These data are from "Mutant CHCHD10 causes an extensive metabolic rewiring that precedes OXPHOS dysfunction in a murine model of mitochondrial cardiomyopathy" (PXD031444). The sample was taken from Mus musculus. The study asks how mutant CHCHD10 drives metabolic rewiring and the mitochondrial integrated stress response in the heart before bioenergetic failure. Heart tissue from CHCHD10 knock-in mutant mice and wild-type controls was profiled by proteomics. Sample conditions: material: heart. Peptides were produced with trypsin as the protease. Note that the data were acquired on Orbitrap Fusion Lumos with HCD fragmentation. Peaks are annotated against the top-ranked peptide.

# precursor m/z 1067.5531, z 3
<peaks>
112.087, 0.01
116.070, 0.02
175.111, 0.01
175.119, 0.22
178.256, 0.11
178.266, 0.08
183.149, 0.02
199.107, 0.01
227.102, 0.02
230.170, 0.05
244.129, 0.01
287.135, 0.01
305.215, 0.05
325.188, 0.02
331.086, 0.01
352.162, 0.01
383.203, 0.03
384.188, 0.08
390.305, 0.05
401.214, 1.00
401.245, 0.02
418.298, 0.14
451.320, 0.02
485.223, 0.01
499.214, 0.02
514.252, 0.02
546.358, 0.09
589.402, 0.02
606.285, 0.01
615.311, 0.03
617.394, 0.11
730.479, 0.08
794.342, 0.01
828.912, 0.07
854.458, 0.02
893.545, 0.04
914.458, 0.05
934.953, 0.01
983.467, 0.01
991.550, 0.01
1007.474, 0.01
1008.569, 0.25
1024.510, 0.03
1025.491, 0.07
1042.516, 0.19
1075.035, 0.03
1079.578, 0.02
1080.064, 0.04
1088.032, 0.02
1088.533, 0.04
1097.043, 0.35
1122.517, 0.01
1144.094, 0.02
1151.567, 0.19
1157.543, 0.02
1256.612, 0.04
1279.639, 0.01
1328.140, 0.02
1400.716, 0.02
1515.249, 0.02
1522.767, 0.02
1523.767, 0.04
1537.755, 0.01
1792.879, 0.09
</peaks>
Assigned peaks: 175.119 -> y1+ +R; 401.214 -> y3+ +PE; 914.458 -> y8+; 1042.516 -> y9+ +Q; 1157.543 -> y10+ +D; 828.912 -> y14++; 934.953 -> y16++ +PD; 1097.043 -> y19++ +PIN; 1328.140 -> y23++; 418.298 -> b1+ +[TMTpro]-L; 546.358 -> b2+ +Q; 617.394 -> b3+ +A; 730.479 -> b4+ +L; 893.545 -> b5+ +Y; 1008.569 -> b6+ +D; 1080.064 -> b16++; 1144.094 -> b17++ +Q; 1400.716 -> b22++; 287.135 -> y2-NH3+; 383.203 -> y3-H2O+; 384.188 -> y3-NH3+; 499.214 -> y4-NH3+; 1024.510 -> y9-H2O+; 1025.491 -> y9-NH3+; 983.467 -> y17-NH3++; 1088.032 -> y19-H2O++; 1088.533 -> y19-NH3++; 991.550 -> b6-NH3+; 390.305 -> a1+; 589.402 -> a3+; 199.107 -> int. PE-CO; 227.102 -> int. PE; 325.188 -> int. PIN; 514.252 -> int. PSLTD; 112.087 -> immonium R-NH3; 305.215 -> intact tag
Shortlist:
1. [TMTpro]-LQALYDPINPDRETLDQPSLTDPER (tentative, 50%)
2. [TMTpro]-IQALYDPINPDRETLDQPSLTDPER (tentative, 50%)
The sequence fits with Ile and with Leu.